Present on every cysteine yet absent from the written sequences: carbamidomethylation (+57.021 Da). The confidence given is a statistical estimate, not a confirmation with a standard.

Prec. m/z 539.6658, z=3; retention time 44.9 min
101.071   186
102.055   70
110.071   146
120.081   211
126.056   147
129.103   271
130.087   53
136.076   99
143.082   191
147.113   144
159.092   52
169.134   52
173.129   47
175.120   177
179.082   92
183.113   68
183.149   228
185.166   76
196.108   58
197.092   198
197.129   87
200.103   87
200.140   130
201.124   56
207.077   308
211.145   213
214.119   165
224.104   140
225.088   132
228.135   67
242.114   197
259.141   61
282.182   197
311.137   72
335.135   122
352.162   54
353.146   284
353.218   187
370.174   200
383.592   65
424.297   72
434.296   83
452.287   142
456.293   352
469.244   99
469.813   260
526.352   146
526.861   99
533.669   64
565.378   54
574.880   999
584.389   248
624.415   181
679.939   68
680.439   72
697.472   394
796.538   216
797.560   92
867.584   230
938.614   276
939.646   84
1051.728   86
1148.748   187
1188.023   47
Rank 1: (+42.01)-QAQVPLAAVIKPLAR
P(correct): 99%
PTMs: acetylation on the N-terminus | Elemental formula: C74H129N21O19 | Matched intensity: 70% | Bond coverage: 11 of 14 | Species: Homo sapiens | Observed mass: 1615.976 Da | Order taken from the database: Q1-A2, P12-A14
Fragment annotation: 574.880 [y11++], 697.472 [y6], 456.293 [y4], 353.146 [b3-NH3], 938.614 [y9], 469.813 [y9++], 584.389 [y5], 867.584 [y8], 183.149 [int(PL-CO)], 796.538 [y7], 211.145 [int(PL)], 370.174 [b3], 242.114 [b2], 282.182 [int(PLA)], 143.082 [a1], 1148.748 [y11], 353.218 [int(PLAA)], 101.071 [Q immonium], 624.415 [y12++], 175.120 [y1], 214.119 [a2], 526.352 [y10++], 452.287 [int(PLAAV)], 224.104 [b2-H2O], 225.088 [b2-NH3], 200.140 [int(QV-CO)], 469.244 [b4], 197.129 [int(VP)], 200.103 [int(AQ)], 434.296 [y8++], 680.439 [y6-NH3], 679.939 [y13-NH3++], 228.135 [int(QV)], 533.669 [prec-H2O+++], 352.162 [b3-H2O], 169.134 [int(VP-CO)]

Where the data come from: The sample comes from Homo sapiens. Protease used: trypsin. The fragmentation method was HCD.